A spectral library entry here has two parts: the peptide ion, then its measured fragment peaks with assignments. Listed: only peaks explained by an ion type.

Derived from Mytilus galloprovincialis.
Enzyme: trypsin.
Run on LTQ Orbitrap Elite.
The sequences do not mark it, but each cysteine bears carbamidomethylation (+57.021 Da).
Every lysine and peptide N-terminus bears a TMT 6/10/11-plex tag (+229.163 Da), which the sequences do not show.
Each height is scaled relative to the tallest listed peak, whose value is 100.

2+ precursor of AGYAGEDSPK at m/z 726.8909
136.076 -> I=8.7 = immonium Y,
230.170 -> I=100.0 = cleaved tag,
273.212 -> I=15.6 = a1,
301.207 -> I=20.9 = b1,
330.233 -> I=3.6 = a2,
358.229 -> I=21.0 = b2,
376.275 -> I=27.5 = y1,
473.328 -> I=46.0 = y2,
493.297 -> I=27.8 = a3,
521.292 -> I=20.2 = b3,
542.349 -> I=3.7 = y3-H2O,
560.360 -> I=30.8 = y3,
564.332 -> I=6.4 = a4,
592.326 -> I=11.6 = b4,
649.351 -> I=8.8 = b5,
778.389 -> I=7.5 = b6,
861.451 -> I=8.7 = y6,
893.419 -> I=44.6 = b7,
932.483 -> I=6.9 = y7,
980.445 -> I=6.3 = b8,
1152.568 -> I=3.3 = y9
Confidence in the match: 99%

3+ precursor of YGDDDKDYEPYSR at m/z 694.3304
102.055 -> I=7.0 = immonium E,
136.075 -> I=39.1 = immonium Y,
158.091 -> I=12.5 = y1-NH3,
175.118 -> I=44.6 = y1,
230.169 -> I=100.0 = cleaved tag,
245.124 -> I=7.1 = y2-NH3,
262.151 -> I=8.0 = y2,
348.155 -> I=5.8 = int(PYS),
365.238 -> I=10.0 = a1,
393.233 -> I=6.7 = b1,
408.187 -> I=7.8 = y3-NH3,
505.239 -> I=13.9 = y4-NH3,
522.265 -> I=64.3 = y4,
565.278 -> I=7.2 = b3,
651.309 -> I=6.3 = y5,
680.306 -> I=8.9 = b4,
795.332 -> I=18.5 = b5,
814.370 -> I=44.3 = y6,
929.391 -> I=6.4 = y7,
1267.615 -> I=20.3 = b7,
1559.713 -> I=15.7 = b9
Confidence in the match: 99%